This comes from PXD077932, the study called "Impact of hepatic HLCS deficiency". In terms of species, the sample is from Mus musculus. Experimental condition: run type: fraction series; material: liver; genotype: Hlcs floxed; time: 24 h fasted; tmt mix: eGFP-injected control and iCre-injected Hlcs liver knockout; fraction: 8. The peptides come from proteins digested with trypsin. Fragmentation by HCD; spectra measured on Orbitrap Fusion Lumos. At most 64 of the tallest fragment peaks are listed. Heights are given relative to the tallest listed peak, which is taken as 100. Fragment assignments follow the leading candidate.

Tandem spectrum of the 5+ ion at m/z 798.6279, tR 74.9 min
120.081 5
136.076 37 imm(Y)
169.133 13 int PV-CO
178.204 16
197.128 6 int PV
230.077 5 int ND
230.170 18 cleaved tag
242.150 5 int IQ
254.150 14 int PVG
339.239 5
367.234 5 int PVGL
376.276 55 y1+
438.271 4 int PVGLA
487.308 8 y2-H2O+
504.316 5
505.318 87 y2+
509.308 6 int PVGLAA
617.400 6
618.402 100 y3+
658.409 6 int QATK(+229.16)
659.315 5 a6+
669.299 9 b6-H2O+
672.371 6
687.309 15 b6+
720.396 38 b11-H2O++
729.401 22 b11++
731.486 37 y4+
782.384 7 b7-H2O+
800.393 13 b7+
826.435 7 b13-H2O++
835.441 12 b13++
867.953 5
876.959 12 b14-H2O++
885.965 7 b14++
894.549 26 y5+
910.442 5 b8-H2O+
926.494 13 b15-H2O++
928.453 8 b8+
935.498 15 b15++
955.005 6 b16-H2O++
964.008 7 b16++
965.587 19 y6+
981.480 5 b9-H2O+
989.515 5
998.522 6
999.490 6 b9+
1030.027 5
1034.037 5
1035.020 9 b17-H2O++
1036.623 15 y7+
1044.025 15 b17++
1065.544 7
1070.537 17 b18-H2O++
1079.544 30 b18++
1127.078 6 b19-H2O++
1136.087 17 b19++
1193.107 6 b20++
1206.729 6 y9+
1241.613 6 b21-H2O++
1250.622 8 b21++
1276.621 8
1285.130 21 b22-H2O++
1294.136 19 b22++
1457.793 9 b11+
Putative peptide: ESGYLHIQATK(+229.16)PDTVGC(+57.02)ALNDSPVGLAAYILEK(+229.16) - very high, 99%
PTMs: a TMT 6/10/11-plex tag on K11, carbamidomethylation on C17 and a TMT 6/10/11-plex tag on K33
Chemical formula: C172[13C]8H288N42[15N]2O55S
Matched intensity: 91%
Bonds covered: 23 of 32
Source protein: Epoxide hydrolase 1 (Ephx1, Q9D379)
Order not shown by the fragments: E1-H6, T10-K11, P12-D13, P23-V24, G25-L26